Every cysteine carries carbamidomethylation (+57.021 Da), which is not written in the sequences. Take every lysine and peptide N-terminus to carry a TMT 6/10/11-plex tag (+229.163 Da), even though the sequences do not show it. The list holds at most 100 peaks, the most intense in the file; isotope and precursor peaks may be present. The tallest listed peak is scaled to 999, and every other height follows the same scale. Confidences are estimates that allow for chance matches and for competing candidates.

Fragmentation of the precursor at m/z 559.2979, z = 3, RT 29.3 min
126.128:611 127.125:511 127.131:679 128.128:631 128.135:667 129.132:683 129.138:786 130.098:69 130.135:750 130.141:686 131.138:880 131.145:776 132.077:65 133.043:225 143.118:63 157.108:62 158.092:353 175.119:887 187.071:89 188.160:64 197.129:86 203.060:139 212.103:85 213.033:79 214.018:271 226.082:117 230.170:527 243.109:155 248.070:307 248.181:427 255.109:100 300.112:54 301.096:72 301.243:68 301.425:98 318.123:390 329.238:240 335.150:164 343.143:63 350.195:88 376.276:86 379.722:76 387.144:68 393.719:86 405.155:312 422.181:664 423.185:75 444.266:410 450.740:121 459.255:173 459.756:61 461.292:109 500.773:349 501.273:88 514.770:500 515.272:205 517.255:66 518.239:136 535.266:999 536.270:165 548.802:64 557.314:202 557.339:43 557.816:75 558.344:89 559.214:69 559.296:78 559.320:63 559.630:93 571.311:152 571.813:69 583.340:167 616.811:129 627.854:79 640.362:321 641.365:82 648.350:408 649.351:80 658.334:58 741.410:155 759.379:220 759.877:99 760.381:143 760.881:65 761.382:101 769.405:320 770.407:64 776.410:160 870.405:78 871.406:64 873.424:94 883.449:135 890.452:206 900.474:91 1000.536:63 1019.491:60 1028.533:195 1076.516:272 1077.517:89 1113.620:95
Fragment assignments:
175.119: y1
335.150: y2
422.181: y3
535.266: y4
648.350: y5
776.410: y6
890.452: y7
1019.491: y8
1076.516: y9
616.811: y10++
329.238: b1
444.266: b2
393.719: b5++
900.474: b6
450.740: b6++
1028.533: b7
514.770: b7++
571.311: b8++
627.854: b9++
157.108: y1-H2O
158.092: y1-NH3
318.123: y2-NH3
405.155: y3-NH3
517.255: y4-H2O
518.239: y4-NH3
759.379: y6-NH3
873.424: y7-NH3
583.340: b3-NH3
640.362: b4-NH3
769.405: b5-NH3
883.449: b6-NH3
301.243: a1
1000.536: a7
559.296: precursor+++
187.071: internal GE
243.109: internal NQ
248.070: internal SC
133.043: C(cam) immonium
230.170: intact tag
126.128: reporter ion
127.125: reporter ion
127.131: reporter ion
128.128: reporter ion
128.135: reporter ion
129.132: reporter ion
129.138: reporter ion
130.135: reporter ion
130.141: reporter ion
131.138: reporter ion
131.145: reporter ion
423.185: y3 isotope
515.272: b7++ isotope
536.270: y4 isotope
559.630: precursor+++ isotope
571.813: b8++ isotope
641.365: b4-NH3 isotope
649.351: y5 isotope
760.381: y6-NH3 isotope
761.382: y6-NH3 2nd isotope
770.407: b5-NH3 isotope
1077.517: y9 isotope
Putative IDs:
1) VDRGENQILSCR (prob. 99%)
Mods: only the fixed ones
Explained intensity: 82%
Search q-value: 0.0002
Protein match: Urea transporter 1 (Slc14a1, Q8VHL0)
Protein positions: 10-21
Taxon: Mus musculus
Precursor neutral mass: 1674.872 Da

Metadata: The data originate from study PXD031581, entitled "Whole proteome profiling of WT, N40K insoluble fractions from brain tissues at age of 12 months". Sample organism: Mus musculus. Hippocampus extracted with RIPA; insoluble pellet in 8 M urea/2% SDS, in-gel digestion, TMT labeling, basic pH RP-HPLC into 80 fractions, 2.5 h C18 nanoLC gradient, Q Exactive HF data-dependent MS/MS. Conditions of this sample: run type: fraction series; material: hippocampus; time: 12 months of age; extract: RIPA-insoluble fraction (8 M urea, 2% SDS); tmt mix: wild type and N40K transgenic; fraction: 33. Protease used: trypsin. Instrument: Q Exactive HF (fragmentation by HCD).